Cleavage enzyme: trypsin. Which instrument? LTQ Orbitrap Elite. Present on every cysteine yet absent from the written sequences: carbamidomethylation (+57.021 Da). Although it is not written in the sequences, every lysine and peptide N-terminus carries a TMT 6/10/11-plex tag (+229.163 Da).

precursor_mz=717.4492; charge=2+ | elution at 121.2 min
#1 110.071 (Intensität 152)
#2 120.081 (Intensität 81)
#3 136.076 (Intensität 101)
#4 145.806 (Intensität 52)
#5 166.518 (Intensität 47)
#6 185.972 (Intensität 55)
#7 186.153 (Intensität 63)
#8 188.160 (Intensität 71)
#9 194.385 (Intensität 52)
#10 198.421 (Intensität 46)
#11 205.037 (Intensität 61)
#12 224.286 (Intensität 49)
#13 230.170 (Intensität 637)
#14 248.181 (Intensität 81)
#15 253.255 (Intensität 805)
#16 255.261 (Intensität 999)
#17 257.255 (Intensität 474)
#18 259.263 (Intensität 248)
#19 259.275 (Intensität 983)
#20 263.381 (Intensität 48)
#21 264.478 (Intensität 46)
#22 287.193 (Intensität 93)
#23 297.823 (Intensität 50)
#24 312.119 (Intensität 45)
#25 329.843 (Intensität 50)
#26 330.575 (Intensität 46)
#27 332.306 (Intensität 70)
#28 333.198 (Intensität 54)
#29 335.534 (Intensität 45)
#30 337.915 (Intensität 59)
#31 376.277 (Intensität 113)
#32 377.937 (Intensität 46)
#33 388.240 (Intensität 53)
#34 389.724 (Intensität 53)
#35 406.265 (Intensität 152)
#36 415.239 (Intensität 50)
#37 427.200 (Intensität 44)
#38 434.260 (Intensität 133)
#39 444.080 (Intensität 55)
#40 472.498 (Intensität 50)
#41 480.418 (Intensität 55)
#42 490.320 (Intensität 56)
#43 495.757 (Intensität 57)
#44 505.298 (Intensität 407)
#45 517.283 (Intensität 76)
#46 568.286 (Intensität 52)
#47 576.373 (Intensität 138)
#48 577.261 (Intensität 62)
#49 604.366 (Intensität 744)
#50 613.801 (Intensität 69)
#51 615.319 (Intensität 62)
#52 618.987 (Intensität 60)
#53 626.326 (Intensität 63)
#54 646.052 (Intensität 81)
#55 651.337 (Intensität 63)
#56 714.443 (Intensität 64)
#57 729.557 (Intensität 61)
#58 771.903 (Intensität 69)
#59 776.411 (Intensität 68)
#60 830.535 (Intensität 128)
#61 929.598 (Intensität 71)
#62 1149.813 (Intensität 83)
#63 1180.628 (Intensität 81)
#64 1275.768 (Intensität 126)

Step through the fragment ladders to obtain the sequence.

Precursor record: m/z 717.4492 | charge 2+ | neutral mass 1432.884 Da.

From the C-terminus, the y series, with water plus one proton (19.018) as its origin:
y1 376.277: +357.259 = K(+229.16)
y2 490.320: +114.043 = N
y(n) 929.598: +439.278 = unidentified residues
From the last y ion up to MH+: 504.29 = possibly F + Q, after taking off the terminal +229.16 (order not shown)

Beginning at a proton (1.007), read the b ions from the N-terminus:
b1 287.193: +286.186 = G with the terminal +229.16
b2 434.260: +147.067 = F
b3 505.298: +71.038 = A
b4 604.366: +99.068 = V
b6 830.535: +226.169 = possibly L/I + L/I
Remainder from the last b ion to MH+ minus water: 585.35 = unidentified residues

Across the two ladders, b 830.535 to the complement of y 490.320: 114.04 = N

Combined: GFAV[gap 226.169]NNK. These steps give only the mass of each gap.

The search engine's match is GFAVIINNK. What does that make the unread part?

The gap of 226.169 is II, calculated 226.168.
Calculated mass 1432.881 Da; observed 1432.884 Da.

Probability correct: 98%
Fragment assignments: 120.081 is imm F; 230.170 is whole tag; 287.193 is b1; 376.277 is y1; 406.265 is a2; 434.260 is b2; 490.320 is y2; 505.298 is b3; 576.373 is a4; 604.366 is b4; 830.535 is b6; 929.598 is y6